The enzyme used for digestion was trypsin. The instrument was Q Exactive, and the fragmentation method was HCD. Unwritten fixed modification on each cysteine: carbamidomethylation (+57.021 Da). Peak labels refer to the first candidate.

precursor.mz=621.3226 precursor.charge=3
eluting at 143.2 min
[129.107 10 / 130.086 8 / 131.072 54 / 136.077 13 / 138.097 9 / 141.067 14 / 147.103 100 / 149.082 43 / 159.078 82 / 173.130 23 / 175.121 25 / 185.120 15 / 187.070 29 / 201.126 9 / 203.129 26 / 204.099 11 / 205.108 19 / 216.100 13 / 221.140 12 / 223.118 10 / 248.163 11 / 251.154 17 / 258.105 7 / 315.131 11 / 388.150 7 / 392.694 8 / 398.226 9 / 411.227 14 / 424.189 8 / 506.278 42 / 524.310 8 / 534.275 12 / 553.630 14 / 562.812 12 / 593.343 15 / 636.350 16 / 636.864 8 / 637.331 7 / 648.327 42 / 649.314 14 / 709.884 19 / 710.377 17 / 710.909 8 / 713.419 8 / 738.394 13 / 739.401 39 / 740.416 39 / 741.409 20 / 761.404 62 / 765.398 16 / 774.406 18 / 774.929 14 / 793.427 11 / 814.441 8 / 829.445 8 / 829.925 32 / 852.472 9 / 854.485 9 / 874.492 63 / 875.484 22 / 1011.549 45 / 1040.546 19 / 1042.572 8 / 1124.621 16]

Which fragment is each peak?
159.078 a2, 175.121 y1, 187.070 b2, 315.131 b3, 424.189 internal-EFF, 506.278 y8(2+), 534.275 y4, 562.812 y9(2+), 636.350 y10(2+), 709.884 y11(2+), 761.404 y6, 765.398 y12-H2O(2+), 774.406 y12(2+), 829.445 y13-H2O(2+), 829.925 y13-NH3(2+), 874.492 y7, 1011.549 y8, 1124.621 y9

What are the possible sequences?
DAQEFFLHLINMVER - 99%

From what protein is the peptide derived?
Ubiquitin carboxyl-terminal hydrolase 5 (USP5, P45974), residues 435 to 449.

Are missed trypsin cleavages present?
No, none.